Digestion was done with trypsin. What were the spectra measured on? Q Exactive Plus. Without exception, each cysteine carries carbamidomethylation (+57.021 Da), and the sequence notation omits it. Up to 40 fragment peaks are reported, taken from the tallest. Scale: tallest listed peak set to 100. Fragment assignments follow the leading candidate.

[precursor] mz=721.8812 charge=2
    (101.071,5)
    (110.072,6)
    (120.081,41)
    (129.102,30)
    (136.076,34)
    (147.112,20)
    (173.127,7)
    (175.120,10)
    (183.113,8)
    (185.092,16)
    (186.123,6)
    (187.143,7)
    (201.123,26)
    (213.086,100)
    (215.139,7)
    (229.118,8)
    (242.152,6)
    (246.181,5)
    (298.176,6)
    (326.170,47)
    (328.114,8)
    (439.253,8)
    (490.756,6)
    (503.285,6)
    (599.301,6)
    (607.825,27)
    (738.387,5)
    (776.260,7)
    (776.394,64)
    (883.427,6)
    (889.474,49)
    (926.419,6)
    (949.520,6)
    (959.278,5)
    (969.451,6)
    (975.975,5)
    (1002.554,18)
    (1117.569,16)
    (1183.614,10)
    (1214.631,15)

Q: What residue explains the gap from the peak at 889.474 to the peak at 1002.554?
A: The two peaks differ by 113.080; this matches leucine or isoleucine (L/I), residue mass 113.084.

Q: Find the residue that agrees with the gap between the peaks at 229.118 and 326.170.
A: With a residue mass of 97.053, proline (P) matches the gap of 97.052.

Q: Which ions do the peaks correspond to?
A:
- y1 +K, 147.11
- y2 +V, 246.18
- y4 +QE, 503.29
- y6 +CL, 776.39
- y7 +L, 889.47
- y8 +I, 1002.55
- y10 +PD, 1214.63
- y10++, 607.83
- b2 +ID, 229.12
- b3 +P, 326.17
- y1-H2O, 129.10
- a2, 201.12
- a3, 298.18
- int. DP-CO, 185.09
- int. DP, 213.09
- int. DPD, 328.11
- int. PDIL, 439.25
- imm Q, 101.07

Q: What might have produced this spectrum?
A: IDPDILCLQEVK (confidence 99%)

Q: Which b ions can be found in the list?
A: b2 and b3.

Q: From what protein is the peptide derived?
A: DNA-(apurinic or apyrimidinic site) endonuclease (TGGT1_216600, S7UKX1), residues 231 to 242.

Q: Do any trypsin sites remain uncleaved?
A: There are none.